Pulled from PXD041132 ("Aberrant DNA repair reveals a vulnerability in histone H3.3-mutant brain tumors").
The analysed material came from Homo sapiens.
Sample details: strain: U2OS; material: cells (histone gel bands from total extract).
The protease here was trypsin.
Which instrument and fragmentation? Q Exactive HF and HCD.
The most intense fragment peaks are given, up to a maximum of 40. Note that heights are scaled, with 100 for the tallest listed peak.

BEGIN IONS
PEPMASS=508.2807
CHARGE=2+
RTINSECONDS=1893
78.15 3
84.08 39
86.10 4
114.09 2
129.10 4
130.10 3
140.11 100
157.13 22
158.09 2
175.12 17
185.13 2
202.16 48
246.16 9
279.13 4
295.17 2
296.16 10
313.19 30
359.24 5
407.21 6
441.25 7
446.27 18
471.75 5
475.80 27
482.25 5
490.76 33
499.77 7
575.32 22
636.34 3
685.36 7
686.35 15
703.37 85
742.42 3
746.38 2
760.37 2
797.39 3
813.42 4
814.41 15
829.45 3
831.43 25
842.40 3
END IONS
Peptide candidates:
#1 K[+56.0262]QQESLAR: 80%
#2 [+56.0262]-KQQESLAR: 10%
Neutral mass: 1014.547 Da
Explained peaks for the first candidate: 86.10 = imm(L/I) | 157.13 = a1 | 158.09 = y1-NH3 | 175.12 = y1 | 185.13 = int(LA) | 246.16 = y2 | 295.17 = b2-H2O | 296.16 = b2-NH3 | 313.19 = b2 | 359.24 = y3 | 407.21 = y7-H2O²⁺ | 441.25 = b3 | 446.27 = y4 | 499.77 = prec-NH3²⁺ | 575.32 = y5 | 685.36 = y6-H2O | 686.35 = y6-NH3 | 703.37 = y6 | 813.42 = y7-H2O | 814.41 = y7-NH3 | 831.43 = y7